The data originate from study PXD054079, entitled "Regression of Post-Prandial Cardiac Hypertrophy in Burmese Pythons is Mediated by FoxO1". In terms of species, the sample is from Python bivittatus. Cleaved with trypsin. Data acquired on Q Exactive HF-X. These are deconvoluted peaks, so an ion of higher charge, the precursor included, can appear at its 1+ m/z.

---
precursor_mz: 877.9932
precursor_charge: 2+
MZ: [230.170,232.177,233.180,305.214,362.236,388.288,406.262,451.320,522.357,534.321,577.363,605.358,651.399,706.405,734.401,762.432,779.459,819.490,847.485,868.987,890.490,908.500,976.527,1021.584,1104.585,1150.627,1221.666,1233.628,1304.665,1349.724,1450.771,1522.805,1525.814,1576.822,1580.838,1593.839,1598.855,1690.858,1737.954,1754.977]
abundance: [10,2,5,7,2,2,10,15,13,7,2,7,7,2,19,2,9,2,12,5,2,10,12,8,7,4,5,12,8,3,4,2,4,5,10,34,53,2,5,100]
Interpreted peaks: y1+ = 451.320; y2+ = 522.357; y3+ = 651.399; y4+ = 779.459; y5+ = 908.500; y6+ = 1021.584; y7+ = 1150.627; y8+ = 1221.666; y9+ = 1349.724; b1+ = 406.262; b2+ = 534.321; b3+ = 605.358; b4+ = 734.401; b5+ = 847.485; b6+ = 976.527; b7+ = 1104.585; b8+ = 1233.628; b9+ = 1304.665; y4-NH3+ = 762.432; y5-H2O+ = 890.490; a3+ = 577.363; a4+ = 706.405; a5+ = 819.490; prec-H2O++ = 868.987; prec+ = 1754.977; intact tag = 305.214
Interpretation: (+304.21)-TQAEIEQEAK(+304.21) [0.99]
Mods: a TMTpro tag on the N-terminus and a TMTpro tag on K10 | Formula: C63[13C]14H129N15[15N]4O26 | Calculated mass: 1753.9707 Da | Mass error: +0.6 ppm | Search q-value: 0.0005 | From protein: Cytochrome b-c1 complex subunit Rieske, mitochondrial (LOC103050017, A0A9F2WG51) | Taxon: Python bivittatus | Observed mass: 1753.972 Da | Order taken from the database: none